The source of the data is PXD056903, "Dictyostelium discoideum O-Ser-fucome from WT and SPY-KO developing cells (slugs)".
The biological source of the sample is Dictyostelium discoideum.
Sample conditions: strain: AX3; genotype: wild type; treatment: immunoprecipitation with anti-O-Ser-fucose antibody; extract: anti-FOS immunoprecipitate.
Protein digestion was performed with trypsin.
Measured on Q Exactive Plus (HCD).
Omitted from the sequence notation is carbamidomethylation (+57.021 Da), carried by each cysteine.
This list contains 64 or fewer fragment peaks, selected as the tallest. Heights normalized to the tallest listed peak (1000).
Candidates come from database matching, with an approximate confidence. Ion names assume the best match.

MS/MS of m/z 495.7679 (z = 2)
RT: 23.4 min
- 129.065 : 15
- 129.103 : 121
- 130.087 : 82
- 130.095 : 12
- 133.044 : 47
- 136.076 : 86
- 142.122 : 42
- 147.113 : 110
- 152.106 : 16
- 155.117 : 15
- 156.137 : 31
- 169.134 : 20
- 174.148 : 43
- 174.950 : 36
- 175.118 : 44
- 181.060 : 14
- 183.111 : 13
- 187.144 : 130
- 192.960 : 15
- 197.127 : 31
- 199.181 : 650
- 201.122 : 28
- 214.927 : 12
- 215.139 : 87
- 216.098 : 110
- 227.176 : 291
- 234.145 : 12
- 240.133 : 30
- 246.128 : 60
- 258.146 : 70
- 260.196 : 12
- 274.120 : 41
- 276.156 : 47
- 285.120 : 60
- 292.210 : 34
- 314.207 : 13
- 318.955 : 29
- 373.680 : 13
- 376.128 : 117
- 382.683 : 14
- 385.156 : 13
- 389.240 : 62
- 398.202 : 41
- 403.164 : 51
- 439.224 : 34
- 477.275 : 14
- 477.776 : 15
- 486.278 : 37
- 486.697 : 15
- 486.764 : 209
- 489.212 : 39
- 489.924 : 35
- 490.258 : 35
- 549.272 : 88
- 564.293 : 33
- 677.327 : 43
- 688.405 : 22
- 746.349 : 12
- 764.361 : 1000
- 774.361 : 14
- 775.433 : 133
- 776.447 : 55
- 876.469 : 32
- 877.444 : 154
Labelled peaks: 147.113 [y1], 276.156 [y2], 389.240 [y3], 549.272 [y4], 677.327 [y5], 764.361 [y6], 382.683 [y6²⁺], 877.444 [y7], 439.224 [y7²⁺], 227.176 [b2], 314.207 [b3], 129.103 [y1-H2O], 130.087 [y1-NH3], 258.146 [y2-H2O], 746.349 [y6-H2O], 373.680 [y6-H2O²⁺], 199.181 [a2], 486.764 [prec-H2O²⁺], 183.111 [internal LS-H2O], 201.122 [internal LS], 216.098 [internal SQ], 246.128 [internal CL-CO], 274.120 [internal CL], 376.128 [internal SQC], 385.156 [internal CLE-H2O], 403.164 [internal CLE], 489.212 [internal LSQC], 133.044 [immonium C(cam)]
Call: LLSQCLEK
Confidence: 0.99
Modifications: only the fixed ones | Calculated monoisotopic mass: 989.5216 Da | Intensity explained: 73% | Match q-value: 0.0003 | Protein's organism: Dictyostelium discoideum | Precursor neutral mass: 989.521 Da | Order taken from the database: none